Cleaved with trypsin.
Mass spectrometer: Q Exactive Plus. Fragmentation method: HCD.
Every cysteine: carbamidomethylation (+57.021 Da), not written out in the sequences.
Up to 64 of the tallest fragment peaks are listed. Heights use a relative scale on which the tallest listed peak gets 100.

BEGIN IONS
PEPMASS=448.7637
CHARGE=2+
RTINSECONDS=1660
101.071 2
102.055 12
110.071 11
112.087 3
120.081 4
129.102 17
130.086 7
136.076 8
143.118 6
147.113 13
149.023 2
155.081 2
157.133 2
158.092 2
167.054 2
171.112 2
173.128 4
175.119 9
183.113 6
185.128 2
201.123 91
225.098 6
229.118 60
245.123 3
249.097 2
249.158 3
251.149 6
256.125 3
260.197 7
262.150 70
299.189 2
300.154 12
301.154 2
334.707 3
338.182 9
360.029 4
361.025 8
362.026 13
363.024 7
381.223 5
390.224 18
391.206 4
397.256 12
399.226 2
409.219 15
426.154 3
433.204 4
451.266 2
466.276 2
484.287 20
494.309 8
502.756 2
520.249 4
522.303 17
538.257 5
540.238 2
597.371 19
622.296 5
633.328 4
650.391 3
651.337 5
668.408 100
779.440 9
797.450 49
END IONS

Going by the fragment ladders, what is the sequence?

The precursor's neutral mass is 895.513 Da, given m/z 448.7637 and charge 2+.

y ladder (C-terminus first), start = water + proton (19.018):
y1 147.113: +128.095 = K
y2 260.197: +113.084 = L/I
y3 397.256: +137.059 = H
y4 484.287: +87.031 = S
y5 597.371: +113.084 = L/I
y6 668.408: +71.037 = A
y7 797.450: +129.042 = E
Subtracting the last y ion from MH+: 99.07 = V

b series, N-terminal end first, starting from the mass of a proton (1.007):
b2 229.118: +228.111 = maybe D + L/I, or E + V, or M + P; order not shown
b3 300.154: +71.036 = A

The sequence assigned to this spectrum is VEALSHLK, and its computed mass is 895.513 Da. The ladders do not distinguish L from I.

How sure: confident, 99%
Matched peaks: {"imm. E": 102.055, "imm. H": 110.071, "y1-H2O": 129.102, "y1-NH3": 130.086, "y1": 147.113, "internal-AL-CO": 157.133, "internal-AL": 185.128, "a2": 201.123, "internal-SH": 225.098, "b2": 229.118, "internal-HL": 251.149, "y2": 260.197, "y5^2+": 299.189, "b3": 300.154, "y6^2+": 334.707, "internal-LSH": 338.182, "y7-H2O^2+": 390.224, "y3": 397.256, "y7^2+": 399.226, "internal-ALSH": 409.219, "internal-LSHL": 451.266, "y4-H2O": 466.276, "y4": 484.287, "y5": 597.371, "y6-H2O": 650.391, "y6": 668.408, "y7-H2O": 779.440, "y7": 797.450}